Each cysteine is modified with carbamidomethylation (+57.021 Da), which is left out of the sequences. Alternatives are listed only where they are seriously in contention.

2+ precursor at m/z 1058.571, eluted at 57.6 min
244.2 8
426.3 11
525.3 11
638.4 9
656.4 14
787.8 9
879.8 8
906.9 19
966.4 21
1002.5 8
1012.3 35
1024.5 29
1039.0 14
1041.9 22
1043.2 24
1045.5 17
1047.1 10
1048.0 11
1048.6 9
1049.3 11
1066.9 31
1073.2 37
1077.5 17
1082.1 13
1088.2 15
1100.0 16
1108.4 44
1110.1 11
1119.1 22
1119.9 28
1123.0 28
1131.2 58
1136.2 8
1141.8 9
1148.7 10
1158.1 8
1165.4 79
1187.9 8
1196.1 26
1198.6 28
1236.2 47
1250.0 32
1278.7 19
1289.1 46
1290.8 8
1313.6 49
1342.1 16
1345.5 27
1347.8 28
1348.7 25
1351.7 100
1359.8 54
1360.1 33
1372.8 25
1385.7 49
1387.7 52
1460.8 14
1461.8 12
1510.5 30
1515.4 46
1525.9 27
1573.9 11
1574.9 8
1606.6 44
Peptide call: TGLGDVLIGAAATIADYNGVPK
Assignment confidence: 90%
Elemental formula: C94H154N24O31; Monoisotopic mass: 2115.1212 Da; Bond coverage: 6 of 21; Neutral mass: 2115.127 Da; Order not fixed by the main ion series: T1-V6, T13-K22
Peak annotations: 1077.5 y10 | 1148.7 y11 | 1290.8 y13 | 1347.8 y14 | 1460.8 y15 | 1573.9 y16 | 787.8 y16^2 | 656.4 b7 | 426.3 b5-H2O | 525.3 b6-H2O | 638.4 b7-H2O | 244.2 y2 or a3 | 1348.7 y14 13C | 1461.8 y15 13C | 1574.9 y16 13C

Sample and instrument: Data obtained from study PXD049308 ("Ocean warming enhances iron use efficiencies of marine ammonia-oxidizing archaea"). The sample was sourced from Nitrosopumilus maritimus SCM1. Sample conditions: strain: SCM1; material: whole cells; medium: trace metal clean medium with 1 mM ammonia. Proteins were subjected to digestion with trypsin. Instrument for these spectra: Orbitrap Fusion. The fragment scans are low resolution (about ±0.5 m/z).